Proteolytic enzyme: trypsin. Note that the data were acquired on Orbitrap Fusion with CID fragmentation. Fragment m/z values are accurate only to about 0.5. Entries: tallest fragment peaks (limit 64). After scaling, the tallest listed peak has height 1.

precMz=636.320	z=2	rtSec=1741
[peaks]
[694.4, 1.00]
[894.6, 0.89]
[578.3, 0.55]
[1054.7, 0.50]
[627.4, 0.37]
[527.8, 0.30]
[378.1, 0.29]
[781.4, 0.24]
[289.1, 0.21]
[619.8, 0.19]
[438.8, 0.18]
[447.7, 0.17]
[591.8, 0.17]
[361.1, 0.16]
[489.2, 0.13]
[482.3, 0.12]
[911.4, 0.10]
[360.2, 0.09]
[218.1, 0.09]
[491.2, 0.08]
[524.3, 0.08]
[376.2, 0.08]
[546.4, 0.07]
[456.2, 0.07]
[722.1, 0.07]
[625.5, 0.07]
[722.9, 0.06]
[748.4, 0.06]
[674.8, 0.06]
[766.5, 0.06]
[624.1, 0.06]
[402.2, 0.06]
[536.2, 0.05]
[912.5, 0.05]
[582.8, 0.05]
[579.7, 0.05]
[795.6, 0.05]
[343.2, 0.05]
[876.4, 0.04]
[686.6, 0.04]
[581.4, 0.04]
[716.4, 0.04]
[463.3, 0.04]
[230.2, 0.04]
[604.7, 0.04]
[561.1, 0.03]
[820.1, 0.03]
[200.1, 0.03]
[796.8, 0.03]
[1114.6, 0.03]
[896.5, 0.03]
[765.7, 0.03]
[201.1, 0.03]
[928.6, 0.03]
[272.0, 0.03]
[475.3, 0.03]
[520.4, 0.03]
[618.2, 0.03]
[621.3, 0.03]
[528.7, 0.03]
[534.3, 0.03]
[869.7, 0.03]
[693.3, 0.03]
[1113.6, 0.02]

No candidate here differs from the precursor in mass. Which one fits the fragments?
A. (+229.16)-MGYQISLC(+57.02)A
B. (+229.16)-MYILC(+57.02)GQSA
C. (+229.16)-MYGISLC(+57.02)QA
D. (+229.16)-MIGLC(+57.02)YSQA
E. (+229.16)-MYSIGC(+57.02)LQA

Candidate C. How many b and y ions match? 3 for A, 4 for B, 13 for C, 4 for D and 8 for E.

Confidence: 0.99
Ion assignments:
- 200.1: y2-H2O
- 218.1: y2
- 360.2: y3-H2O
- 361.1: y3-NH3 or b1
- 378.1: y3
- 491.2: y4
- 524.3: b2
- 578.3: y5
- 581.4: b3
- 627.4: p-H2O 2+
- 694.4: b4
- 748.4: y7
- 781.4: b5
- 894.6: b6
- 911.4: y8
- 912.5: y8 13C
- 1054.7: b7